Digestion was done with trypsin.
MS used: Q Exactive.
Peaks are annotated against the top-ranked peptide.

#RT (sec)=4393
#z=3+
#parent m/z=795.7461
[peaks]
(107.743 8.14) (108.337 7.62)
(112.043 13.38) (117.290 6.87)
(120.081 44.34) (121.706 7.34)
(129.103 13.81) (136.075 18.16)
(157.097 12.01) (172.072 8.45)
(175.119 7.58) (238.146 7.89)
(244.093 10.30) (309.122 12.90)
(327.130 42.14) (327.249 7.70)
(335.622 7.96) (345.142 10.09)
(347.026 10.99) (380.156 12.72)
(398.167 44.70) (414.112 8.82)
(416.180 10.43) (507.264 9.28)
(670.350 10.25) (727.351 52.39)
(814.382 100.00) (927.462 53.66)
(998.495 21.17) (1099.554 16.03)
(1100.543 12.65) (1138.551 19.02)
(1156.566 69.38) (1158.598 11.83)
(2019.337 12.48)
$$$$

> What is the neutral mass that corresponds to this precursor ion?
2384.216 Da, found by subtracting 1.00728 from the m/z and multiplying the difference by 3.

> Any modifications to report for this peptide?
No.

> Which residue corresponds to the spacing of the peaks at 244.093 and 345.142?
The residue matching the gap of 101.049 is threonine (T), residue mass 101.048.

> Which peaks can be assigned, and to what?
175.12 is y1+ +R; 507.26 is y4+ +QGF; 727.35 is y6+ +GY; 814.38 is y7+ +S; 927.46 is y8+ +L; 998.50 is y9+ +A; 1099.55 is y10+ +T; 1156.57 is y11+ +G; 244.09 is b2+ +EN; 345.14 is b3+ +T; 416.18 is b4+ +A; 1138.55 is y11-H2O+; 327.13 is b3-H2O+; 398.17 is b4-H2O+; 129.10 is internal-GV-CO; 157.10 is internal-GV; 172.07 is internal-GN; 120.08 is imm. F; 136.08 is imm. Y

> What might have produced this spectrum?
1. ENTAFLIGVGNLGTALSGYQGFR | 99%

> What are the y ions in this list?
y1, y4, y6, y7, y8, y9, y10 and y11.

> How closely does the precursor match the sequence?
Compared with the calculated m/z (795.7448), the error amounts to +1.7 ppm.

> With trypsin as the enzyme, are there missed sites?
Missed sites: 0.